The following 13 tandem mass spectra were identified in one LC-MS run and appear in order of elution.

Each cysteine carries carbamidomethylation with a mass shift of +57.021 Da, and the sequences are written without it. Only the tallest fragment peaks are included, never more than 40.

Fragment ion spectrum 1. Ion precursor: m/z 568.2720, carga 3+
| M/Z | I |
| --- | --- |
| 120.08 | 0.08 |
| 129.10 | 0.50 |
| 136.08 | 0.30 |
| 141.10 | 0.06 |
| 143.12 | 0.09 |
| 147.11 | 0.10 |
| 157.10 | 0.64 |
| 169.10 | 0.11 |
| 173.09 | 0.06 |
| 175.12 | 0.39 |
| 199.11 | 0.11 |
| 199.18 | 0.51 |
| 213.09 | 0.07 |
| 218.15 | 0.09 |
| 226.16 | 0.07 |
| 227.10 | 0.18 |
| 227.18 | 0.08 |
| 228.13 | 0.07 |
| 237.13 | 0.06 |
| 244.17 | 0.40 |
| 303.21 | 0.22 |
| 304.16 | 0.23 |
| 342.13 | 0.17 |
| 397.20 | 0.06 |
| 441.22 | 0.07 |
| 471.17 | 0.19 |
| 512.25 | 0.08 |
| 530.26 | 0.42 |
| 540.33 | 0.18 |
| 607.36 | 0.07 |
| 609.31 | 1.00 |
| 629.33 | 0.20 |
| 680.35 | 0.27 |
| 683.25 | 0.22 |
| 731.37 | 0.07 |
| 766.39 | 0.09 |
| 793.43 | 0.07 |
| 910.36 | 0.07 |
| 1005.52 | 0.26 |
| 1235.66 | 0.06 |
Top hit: VGAPEDEPDLAPAHER, 0.99
Modified residues: none | Chemical formula: C72H111N21O27 | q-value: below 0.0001
Fragment assignments:
129.10  a2
141.10  AP-CO internal
157.10  b2
169.10  AP internal
175.12  y1
199.11  PE-CO internal
213.09  PD internal
227.10  PE internal
228.13  b3
304.16  y2
342.13  PED internal
441.22  y3
471.17  PEDE internal
512.25  y4
609.31  y5
680.35  y6
683.25  PEDEPD internal
793.43  y7
1005.52  y9

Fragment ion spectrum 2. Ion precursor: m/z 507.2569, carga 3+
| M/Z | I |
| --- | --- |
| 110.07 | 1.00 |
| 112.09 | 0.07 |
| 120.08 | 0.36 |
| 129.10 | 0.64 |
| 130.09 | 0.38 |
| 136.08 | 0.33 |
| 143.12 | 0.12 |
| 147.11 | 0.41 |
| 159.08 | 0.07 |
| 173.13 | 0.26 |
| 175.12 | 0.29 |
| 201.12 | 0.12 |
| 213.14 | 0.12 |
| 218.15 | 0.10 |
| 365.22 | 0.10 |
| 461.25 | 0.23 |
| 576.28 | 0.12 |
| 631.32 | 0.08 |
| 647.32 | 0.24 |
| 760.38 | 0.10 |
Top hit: M(+15.99)LRETLEEHFAK, 0.90
Modified residues: oxidation on M1 | Chemical formula: C66H106N18O21S | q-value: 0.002
Fragment assignments:
110.07  immonium H
112.09  immonium R-NH3
120.08  immonium F
129.10  y1-H2O
130.09  y1-NH3
147.11  y1
201.12  y2-NH3
218.15  y2
365.22  y3
631.32  y5
647.32  b5
760.38  precursor^2

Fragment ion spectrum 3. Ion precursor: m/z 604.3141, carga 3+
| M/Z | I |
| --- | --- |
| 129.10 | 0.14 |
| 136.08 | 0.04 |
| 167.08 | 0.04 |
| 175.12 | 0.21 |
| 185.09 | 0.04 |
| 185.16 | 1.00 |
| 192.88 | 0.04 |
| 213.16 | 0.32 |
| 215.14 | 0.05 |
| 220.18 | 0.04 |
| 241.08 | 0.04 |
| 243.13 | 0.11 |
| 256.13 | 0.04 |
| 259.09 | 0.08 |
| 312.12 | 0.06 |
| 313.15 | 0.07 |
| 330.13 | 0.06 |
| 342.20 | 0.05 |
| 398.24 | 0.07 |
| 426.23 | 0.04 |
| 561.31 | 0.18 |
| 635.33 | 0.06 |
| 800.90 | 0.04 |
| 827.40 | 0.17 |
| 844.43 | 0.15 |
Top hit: VIEEAPSAGIPADTRER, 0.90
Modified residues: none | Chemical formula: C76H127N23O28 | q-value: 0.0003
Fragment assignments:
167.08  PS-H2O internal
175.12  y1
185.09  PS internal
185.16  a2
213.16  b2
215.14  IE-CO internal
241.08  EE-H2O internal
243.13  IE internal
256.13  APS internal
259.09  EE internal
312.12  EEA-H2O internal
313.15  PSAG internal
330.13  EEA internal
342.20  b3
426.23  PSAGI internal
561.31  y4
635.33  y12^2
827.40  y7-NH3
844.43  y7

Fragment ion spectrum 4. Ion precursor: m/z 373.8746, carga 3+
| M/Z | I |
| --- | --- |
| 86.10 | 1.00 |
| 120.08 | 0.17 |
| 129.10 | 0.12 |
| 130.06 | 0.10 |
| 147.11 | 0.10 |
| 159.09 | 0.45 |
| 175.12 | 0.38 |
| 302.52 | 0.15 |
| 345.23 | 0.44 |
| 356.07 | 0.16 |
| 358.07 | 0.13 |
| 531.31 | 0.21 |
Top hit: RM(+15.99)ALTWGIR, 0.90
Modified residues: oxidation on M2 | Chemical formula: C49H82N16O12S | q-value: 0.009
Fragment assignments:
86.10  immonium L/I
159.09  immonium W
175.12  y1
345.23  y3
531.31  y4

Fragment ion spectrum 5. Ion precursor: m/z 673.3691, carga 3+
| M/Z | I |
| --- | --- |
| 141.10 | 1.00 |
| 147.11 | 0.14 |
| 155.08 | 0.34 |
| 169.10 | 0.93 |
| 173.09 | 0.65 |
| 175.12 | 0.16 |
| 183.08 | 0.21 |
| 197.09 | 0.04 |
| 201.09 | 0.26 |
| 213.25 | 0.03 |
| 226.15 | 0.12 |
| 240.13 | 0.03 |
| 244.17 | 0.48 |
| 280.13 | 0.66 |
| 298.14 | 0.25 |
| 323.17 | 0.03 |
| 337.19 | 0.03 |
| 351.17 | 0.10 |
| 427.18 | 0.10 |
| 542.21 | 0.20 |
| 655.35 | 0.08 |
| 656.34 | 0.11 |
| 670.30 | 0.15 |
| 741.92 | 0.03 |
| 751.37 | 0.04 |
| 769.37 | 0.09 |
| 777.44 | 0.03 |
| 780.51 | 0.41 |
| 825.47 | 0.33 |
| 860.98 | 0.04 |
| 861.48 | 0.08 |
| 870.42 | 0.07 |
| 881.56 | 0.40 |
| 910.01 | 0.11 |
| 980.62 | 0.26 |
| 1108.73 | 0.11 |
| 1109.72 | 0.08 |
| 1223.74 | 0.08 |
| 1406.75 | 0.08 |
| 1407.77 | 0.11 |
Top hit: EAPAPAEEDKVTPLRGLPK, 0.99
Modified residues: none | Chemical formula: C89H148N24O29 | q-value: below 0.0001
Fragment assignments:
141.10  AP-CO internal
147.11  y1
169.10  AP internal
173.09  a2
183.08  b2-H2O
201.09  b2
226.15  y2-H2O
240.13  APA internal
244.17  y2
280.13  b3-H2O
298.14  b3
337.19  APAP internal
351.17  b4-H2O
427.18  PAEE internal
542.21  PAEED internal
670.30  PAEEDK internal
780.51  y7
825.47  y15^2
860.98  y16^2
881.56  y8
980.62  y9
1108.73  y10
1223.74  y11

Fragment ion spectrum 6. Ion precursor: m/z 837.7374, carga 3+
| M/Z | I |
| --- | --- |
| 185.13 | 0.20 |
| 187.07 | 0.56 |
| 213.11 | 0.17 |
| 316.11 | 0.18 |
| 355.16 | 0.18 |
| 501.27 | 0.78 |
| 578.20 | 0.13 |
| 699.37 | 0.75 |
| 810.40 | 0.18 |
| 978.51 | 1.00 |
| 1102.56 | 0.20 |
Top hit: GEEFDPQRHEAIFQQPTPGAEK, 0.90
Modified residues: none | Chemical formula: C110H163N31O37 | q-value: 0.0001
Fragment assignments:
185.13  AI internal
187.07  b2
316.11  b3
501.27  y5
578.20  b5
699.37  y7
810.40  y8-NH3
1102.56  y10

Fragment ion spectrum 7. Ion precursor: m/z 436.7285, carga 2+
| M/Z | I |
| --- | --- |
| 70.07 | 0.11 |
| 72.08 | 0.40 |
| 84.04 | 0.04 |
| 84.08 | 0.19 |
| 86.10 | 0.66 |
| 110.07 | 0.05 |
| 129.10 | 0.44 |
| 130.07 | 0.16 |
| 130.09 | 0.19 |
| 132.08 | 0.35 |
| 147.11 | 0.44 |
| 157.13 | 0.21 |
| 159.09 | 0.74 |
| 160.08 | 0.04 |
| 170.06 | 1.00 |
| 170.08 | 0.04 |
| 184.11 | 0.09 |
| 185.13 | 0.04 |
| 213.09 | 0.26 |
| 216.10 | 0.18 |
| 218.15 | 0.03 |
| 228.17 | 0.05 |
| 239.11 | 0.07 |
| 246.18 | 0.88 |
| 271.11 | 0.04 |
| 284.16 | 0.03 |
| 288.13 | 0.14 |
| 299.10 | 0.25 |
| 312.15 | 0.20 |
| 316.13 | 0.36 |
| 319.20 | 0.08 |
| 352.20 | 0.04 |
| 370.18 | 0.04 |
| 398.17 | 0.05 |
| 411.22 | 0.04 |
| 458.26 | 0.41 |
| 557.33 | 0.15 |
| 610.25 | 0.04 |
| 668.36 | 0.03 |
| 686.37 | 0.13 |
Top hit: WEVPDVK, 0.99
Modified residues: none | Chemical formula: C41H61N9O12 | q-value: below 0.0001
Fragment assignments:
70.07  immonium P
72.08  immonium V
84.04  immonium E-H2O
84.08  immonium K-NH3
129.10  y1-H2O
130.09  y1-NH3
147.11  y1
159.09  immonium W
213.09  PD internal
228.17  y2-H2O
246.18  y2
288.13  a2
312.15  VPD internal
316.13  b2
458.26  y4
557.33  y5
668.36  y6-H2O
686.37  y6

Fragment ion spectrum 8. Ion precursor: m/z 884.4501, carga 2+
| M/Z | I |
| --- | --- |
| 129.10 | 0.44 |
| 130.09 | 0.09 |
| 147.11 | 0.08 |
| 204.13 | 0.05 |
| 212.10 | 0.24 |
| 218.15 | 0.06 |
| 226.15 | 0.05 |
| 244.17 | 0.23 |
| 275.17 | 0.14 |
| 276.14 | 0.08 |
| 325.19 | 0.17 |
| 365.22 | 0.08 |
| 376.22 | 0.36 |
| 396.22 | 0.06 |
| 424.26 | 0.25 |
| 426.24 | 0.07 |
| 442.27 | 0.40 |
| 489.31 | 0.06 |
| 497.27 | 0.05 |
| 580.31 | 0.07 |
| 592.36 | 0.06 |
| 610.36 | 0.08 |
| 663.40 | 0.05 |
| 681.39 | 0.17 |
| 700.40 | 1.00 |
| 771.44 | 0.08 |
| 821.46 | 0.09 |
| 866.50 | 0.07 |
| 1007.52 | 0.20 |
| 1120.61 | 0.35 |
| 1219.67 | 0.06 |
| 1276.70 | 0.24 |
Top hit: ESM(+15.99)KGVLADIQSGAFAK, 0.99
Modified residues: oxidation on M3 | Chemical formula: C76H126N20O26S | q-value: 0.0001
Fragment assignments:
129.10  y1-H2O
130.09  y1-NH3
147.11  y1
218.15  y2
276.14  GAF internal
365.22  y3
580.31  y6
821.46  y8
1007.52  y10
1120.61  y11
1219.67  y12
1276.70  y13

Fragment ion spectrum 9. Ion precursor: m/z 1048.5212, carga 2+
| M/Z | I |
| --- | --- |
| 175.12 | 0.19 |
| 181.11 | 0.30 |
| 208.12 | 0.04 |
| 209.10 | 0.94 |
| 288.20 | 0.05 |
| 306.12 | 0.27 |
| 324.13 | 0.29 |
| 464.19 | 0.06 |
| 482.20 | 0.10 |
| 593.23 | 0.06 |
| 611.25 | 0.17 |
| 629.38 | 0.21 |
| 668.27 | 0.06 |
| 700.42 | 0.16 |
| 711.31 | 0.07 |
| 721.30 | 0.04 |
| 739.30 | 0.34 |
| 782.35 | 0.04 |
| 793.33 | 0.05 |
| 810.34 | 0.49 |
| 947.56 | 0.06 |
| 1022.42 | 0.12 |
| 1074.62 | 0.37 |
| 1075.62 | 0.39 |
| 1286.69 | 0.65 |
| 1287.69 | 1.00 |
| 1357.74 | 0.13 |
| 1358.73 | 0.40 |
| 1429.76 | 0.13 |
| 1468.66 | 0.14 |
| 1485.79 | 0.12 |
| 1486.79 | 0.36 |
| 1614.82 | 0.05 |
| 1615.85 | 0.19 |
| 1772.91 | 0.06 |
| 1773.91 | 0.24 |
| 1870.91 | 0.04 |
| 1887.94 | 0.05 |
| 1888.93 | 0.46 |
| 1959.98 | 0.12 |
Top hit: HADGTEGAAPDGAFVAPMLLR, 0.90
Modified residues: none | Chemical formula: C91H142N26O29S | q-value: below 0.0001
Fragment assignments:
175.12  y1
181.11  a2
209.10  b2
288.20  y2
306.12  b3-H2O
324.13  b3
464.19  b5-H2O
482.20  b5
593.23  b6-H2O
611.25  b6
629.38  y5
668.27  b7
700.42  y6
711.31  a8
721.30  b8-H2O
739.30  b8
782.35  a9
810.34  b9
1022.42  b11
1074.62  y10
1075.62  y10 M+1
1286.69  y12
1287.69  y12 M+1
1357.74  y13
1485.79  y15
1614.82  y16
1772.91  y18
1870.91  y19-NH3
1887.94  y19

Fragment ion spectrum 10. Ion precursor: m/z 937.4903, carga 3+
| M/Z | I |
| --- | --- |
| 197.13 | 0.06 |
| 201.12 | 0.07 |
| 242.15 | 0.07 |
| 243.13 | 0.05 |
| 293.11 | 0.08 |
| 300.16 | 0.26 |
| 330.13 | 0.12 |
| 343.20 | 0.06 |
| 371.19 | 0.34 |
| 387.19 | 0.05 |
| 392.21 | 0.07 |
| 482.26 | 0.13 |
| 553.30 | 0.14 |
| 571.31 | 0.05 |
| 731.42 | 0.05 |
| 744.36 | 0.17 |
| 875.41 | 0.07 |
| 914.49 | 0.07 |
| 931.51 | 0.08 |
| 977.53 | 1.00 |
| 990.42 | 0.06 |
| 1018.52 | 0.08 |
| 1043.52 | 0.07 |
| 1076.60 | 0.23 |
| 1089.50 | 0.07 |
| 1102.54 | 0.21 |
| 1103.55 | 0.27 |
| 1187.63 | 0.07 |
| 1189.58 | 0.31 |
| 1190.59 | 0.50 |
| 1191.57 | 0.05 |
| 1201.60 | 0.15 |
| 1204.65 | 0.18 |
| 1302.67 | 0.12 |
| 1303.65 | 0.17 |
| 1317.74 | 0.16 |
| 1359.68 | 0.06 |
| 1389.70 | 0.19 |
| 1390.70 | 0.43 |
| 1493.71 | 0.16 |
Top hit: SSAGTKPATLETGYEIQVPLFVESGTK, 0.90
Modified residues: none | Chemical formula: C125H200N30O43 | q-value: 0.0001
Fragment assignments:
392.21  y4
914.49  b10
977.53  y9
1043.52  b11
1076.60  y10
1187.63  y11-NH3
1201.60  b13
1204.65  y11
1317.74  y12
1493.71  b15
Likely co-fragmented peptide: ALDALSLSGDEATGANIVR, 2+, precursor 936.99. Ions: b3 300.16, b4 371.19, b6 571.31, y11 1102.54, y12 1189.58, y14 1389.70

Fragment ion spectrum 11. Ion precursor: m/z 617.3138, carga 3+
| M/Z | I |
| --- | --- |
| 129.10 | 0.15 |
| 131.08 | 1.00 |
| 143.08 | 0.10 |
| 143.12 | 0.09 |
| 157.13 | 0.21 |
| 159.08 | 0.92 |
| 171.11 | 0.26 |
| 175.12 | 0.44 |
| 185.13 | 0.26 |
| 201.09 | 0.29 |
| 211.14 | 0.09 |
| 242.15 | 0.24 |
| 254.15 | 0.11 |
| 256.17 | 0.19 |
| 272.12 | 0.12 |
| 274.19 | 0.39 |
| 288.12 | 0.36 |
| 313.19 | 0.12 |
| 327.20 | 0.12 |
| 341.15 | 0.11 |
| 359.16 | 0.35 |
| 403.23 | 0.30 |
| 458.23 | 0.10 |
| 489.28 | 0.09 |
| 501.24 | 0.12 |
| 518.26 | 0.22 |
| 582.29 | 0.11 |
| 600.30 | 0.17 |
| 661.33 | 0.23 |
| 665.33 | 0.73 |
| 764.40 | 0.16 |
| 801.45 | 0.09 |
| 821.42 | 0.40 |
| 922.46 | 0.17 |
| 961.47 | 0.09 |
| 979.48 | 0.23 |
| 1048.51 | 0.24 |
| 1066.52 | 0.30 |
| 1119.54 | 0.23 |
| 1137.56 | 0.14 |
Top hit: SAEAVAALASGTGVFDEVR, 0.99
Modified residues: none | Chemical formula: C79H128N22O29 | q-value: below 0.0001
Fragment assignments:
131.08  a2
143.08  AA internal
143.12  AV-CO internal
157.13  AL-CO internal
159.08  b2
171.11  AV internal
175.12  y1
185.13  AL internal
201.09  AE internal
242.15  AVA internal
256.17  AAL internal
272.12  AEA internal
274.19  y2
288.12  b3
313.19  AVAA internal
327.20  AALA internal
341.15  b4-H2O
359.16  b4
403.23  y3
458.23  b5
518.26  y4
582.29  b7-H2O
600.30  b7
665.33  y5
764.40  y6
821.42  y7
922.46  y8
961.47  y9-H2O
979.48  y9
1048.51  y10-H2O
1066.52  y10
1119.54  y11-H2O
1137.56  y11

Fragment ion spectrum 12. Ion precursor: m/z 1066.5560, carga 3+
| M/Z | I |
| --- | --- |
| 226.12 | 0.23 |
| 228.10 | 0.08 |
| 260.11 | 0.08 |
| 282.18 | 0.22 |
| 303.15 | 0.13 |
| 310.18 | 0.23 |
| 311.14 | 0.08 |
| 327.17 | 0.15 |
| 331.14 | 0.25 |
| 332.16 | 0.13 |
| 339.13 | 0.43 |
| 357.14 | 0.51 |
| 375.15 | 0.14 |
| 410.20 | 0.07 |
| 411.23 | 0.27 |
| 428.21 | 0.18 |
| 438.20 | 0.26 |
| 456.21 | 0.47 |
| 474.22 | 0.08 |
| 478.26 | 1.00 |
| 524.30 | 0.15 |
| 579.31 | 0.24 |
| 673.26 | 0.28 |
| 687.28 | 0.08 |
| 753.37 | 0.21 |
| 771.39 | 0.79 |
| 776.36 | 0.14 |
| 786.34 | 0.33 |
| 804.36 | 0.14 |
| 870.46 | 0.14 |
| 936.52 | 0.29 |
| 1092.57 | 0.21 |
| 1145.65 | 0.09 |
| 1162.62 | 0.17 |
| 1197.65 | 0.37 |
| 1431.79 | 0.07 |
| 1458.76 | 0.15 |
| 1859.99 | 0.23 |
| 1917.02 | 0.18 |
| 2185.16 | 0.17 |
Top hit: ESGTVCGIPLPAGLQNGDRLPEPLFTPAYK, 0.90
Modified residues: only the fixed ones | Chemical formula: C143H225N37O44S | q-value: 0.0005
Fragment assignments:
226.12  PAG internal
260.11  VC internal
282.18  LPA internal
310.18  y2
331.14  CGI internal
332.16  PAY internal
357.14  b4-H2O
375.15  b4
411.23  y7-H2O^2
456.21  b5-H2O
474.22  b5
478.26  y4
579.31  y5
673.26  b7-H2O
776.36  a8
786.34  b8-H2O
804.36  b8
936.52  y8
1092.57  y20^2
1162.62  y10
1197.65  y22^2
1431.79  y12

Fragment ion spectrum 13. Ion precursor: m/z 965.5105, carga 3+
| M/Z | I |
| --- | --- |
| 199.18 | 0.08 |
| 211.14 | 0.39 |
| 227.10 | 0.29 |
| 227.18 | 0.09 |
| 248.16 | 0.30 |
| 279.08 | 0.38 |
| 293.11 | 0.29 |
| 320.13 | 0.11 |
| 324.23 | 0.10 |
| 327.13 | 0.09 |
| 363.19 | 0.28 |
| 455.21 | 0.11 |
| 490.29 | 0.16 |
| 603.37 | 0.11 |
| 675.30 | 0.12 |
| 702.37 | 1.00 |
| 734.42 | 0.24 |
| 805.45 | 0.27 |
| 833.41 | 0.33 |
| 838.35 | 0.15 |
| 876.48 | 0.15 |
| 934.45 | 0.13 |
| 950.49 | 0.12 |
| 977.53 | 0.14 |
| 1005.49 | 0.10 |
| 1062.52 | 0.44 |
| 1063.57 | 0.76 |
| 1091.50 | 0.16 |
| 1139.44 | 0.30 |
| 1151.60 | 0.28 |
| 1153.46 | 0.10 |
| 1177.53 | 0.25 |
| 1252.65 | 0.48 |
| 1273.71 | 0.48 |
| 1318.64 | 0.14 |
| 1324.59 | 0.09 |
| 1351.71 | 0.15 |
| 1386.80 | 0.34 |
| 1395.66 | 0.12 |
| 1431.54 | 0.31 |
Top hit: LTIWMHPAIPLILAFDGATMPEIDTK, 0.99
Modified residues: none | Chemical formula: C135H212N30O36S2 | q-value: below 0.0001
Fragment assignments:
211.14  IP internal
227.10  PE internal
248.16  y2
320.13  FDG internal
324.23  IPL internal
363.19  y3
455.21  PEID internal
702.37  y6
833.41  y7
934.45  y8
950.49  b8
1005.49  y9
1062.52  y10
1063.57  b9
1177.53  y11
1273.71  b11
1324.59  y12
1386.80  b12
1395.66  y13
Likely co-fragmented peptide: M(+15.99)MPEYGLDGEYELVTSSTAAMLTELK, 3+, precursor 965.78. Ions: b2 279.08, y4 490.29, y5 603.37, y7 805.45, y8 876.48, y9 977.53, b10 1139.44, y11 1151.60, y12 1252.65, y13 1351.71, b12 1431.54

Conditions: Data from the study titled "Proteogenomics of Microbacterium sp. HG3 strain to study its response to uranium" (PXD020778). The sample was taken from Microbacterium sp. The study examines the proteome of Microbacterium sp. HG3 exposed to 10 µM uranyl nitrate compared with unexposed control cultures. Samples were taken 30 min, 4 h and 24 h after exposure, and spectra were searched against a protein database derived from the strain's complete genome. The digestion used trypsin. Acquired on Q Exactive HF.